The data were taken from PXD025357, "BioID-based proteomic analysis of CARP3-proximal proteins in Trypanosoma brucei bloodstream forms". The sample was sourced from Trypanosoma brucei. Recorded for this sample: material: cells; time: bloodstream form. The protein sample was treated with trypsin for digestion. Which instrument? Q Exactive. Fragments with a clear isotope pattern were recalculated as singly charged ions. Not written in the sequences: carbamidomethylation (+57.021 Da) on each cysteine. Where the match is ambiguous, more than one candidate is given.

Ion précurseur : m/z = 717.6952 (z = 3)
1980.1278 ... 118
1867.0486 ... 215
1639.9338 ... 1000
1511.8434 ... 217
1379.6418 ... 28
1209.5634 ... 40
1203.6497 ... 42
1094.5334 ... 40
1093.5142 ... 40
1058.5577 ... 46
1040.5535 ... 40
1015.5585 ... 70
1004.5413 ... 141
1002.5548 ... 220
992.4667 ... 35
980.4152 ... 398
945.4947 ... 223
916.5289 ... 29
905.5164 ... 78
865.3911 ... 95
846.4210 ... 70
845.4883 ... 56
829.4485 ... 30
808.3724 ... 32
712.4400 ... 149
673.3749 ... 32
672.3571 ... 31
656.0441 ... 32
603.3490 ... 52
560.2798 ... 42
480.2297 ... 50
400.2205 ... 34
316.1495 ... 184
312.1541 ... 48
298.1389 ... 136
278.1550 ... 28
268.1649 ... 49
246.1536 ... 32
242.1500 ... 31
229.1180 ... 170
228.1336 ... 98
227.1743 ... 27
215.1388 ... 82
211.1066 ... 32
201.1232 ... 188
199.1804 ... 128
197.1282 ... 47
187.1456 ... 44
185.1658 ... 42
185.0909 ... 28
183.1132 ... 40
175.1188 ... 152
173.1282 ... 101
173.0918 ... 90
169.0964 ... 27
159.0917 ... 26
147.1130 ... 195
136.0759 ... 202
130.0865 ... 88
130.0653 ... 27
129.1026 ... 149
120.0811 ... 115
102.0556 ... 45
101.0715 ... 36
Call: ATITKDDTVLLN[Deamidated]GGGDVAMMK, 0.99
Modifications: deamidation on N12
Monoisotopic mass: 2150.0599 Da
Error: +1.8 ppm
Bond coverage: 10 of 20
Precursor neutral mass: 2150.064 Da
Fragment assignments:
1980.1278 ... 118 <?>
1867.0486 ... 215 <?>
1639.9338 ... 1000 <?>
1511.8434 ... 217 <?>
1379.6418 ... 28 <?>
1209.5634 ... 40 <?>
1203.6497 ... 42 <?>
1094.5334 ... 40 <?>
1093.5142 ... 40 <y11>
1058.5577 ... 46 <b10>
1040.5535 ... 40 <b10-H2O>
1015.5585 ... 70 <?>
1004.5413 ... 141 <?>
1002.5548 ... 220 <?>
992.4667 ... 35 <?>
980.4152 ... 398 <y10>
945.4947 ... 223 <b9>
916.5289 ... 29 <?>
905.5164 ... 78 <?>
865.3911 ... 95 <y9>
846.4210 ... 70 <b8>
845.4883 ... 56 <?>
829.4485 ... 30 <?>
808.3724 ... 32 <y8>
712.4400 ... 149 <?>
673.3749 ... 32 <?>
672.3571 ... 31 <b13 2+>
656.0441 ... 32 <?>
603.3490 ... 52 <?>
560.2798 ... 42 <?>
480.2297 ... 50 <y4>
400.2205 ... 34 <?>
316.1495 ... 184 <int(DTV)>
312.1541 ... 48 <?>
298.1389 ... 136 <int(DTV-H2O)>
278.1550 ... 28 <y2>
268.1649 ... 49 <b3-H2O>
246.1536 ... 32 <?>
242.1500 ... 31 <?>
229.1180 ... 170 <?>
228.1336 ... 98 <?>
227.1743 ... 27 <?>
215.1388 ... 82 <?>
211.1066 ... 32 <?>
201.1232 ... 188 <?>
199.1804 ... 128 <?>
197.1282 ... 47 <?>
187.1456 ... 44 <?>
185.1658 ... 42 <?>
185.0909 ... 28 <?>
183.1132 ... 40 <?>
175.1188 ... 152 <?>
173.1282 ... 101 <?>
173.0918 ... 90 <b2>
169.0964 ... 27 <?>
159.0917 ... 26 <?>
147.1130 ... 195 <y1>
136.0759 ... 202 <?>
130.0865 ... 88 <y1-NH3>
130.0653 ... 27 <?>
129.1026 ... 149 <y1-H2O>
120.0811 ... 115 <?>
102.0556 ... 45 <?>
101.0715 ... 36 <?>